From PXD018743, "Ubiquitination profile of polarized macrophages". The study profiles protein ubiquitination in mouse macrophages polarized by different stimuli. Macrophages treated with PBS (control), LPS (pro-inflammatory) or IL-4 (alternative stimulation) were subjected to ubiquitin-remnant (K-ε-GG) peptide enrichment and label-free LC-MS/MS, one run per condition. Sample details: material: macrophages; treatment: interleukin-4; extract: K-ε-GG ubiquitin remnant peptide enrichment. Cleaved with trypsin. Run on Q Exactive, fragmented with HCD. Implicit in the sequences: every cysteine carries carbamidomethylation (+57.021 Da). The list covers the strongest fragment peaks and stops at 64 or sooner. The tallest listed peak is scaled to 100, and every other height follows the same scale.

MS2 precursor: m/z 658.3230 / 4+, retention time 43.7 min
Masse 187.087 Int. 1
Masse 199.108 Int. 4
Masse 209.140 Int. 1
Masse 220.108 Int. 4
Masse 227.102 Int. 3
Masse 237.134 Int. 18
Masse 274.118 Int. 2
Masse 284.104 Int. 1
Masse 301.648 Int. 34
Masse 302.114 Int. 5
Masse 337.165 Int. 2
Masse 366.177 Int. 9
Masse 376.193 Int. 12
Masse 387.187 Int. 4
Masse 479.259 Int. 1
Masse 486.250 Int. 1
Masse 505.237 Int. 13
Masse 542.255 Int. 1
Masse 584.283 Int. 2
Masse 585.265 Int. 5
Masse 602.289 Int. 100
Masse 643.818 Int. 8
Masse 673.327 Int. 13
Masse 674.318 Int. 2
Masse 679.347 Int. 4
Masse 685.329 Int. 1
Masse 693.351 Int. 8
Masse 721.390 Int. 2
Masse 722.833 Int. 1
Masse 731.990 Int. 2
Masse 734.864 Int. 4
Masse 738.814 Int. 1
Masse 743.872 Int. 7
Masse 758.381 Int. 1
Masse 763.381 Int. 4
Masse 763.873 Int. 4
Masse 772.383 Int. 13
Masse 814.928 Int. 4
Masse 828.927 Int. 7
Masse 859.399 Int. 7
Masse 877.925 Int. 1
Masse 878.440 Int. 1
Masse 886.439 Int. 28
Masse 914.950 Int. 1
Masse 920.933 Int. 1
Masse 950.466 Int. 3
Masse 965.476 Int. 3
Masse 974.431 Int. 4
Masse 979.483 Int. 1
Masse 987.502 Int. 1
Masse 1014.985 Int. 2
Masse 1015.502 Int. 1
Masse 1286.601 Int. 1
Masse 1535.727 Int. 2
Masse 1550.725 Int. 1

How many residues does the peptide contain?
A total of 22 residues.

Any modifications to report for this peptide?
Yes. Mods: a diglycine remnant of ubiquitin on K5.

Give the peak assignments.
y3 (376.193) | y4 (505.237) | y5 (602.289) | y5^2 (301.648) | y6 (673.327) | y6^2 (337.165) | y7 (859.399) | y8 (974.431) | b2 (237.134) | b3 (366.177) | b4 (479.259) | b5 (721.390) | b7 (987.502) | b10^2 (643.818) | b11^2 (693.351) | b12^2 (743.872) | b13^2 (772.383) | b14^2 (828.927) | b15^2 (886.439) | b16^2 (979.483) | b17^2 (1014.985) | y5-H2O (584.283) | y5-NH3 (585.265) | b12-H2O^2 (734.864) | b13-H2O^2 (763.381) | b13-NH3^2 (763.873) | b15-NH3^2 (877.925) | a2 (209.140) | int PE-CO (199.108) | int PE (227.102) | int DW-CO (274.118) | int DW (302.114) | int TGID (387.187)

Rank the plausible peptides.
- VHELK(gg)EHNGQVTGIDWAPESNR - high, 99%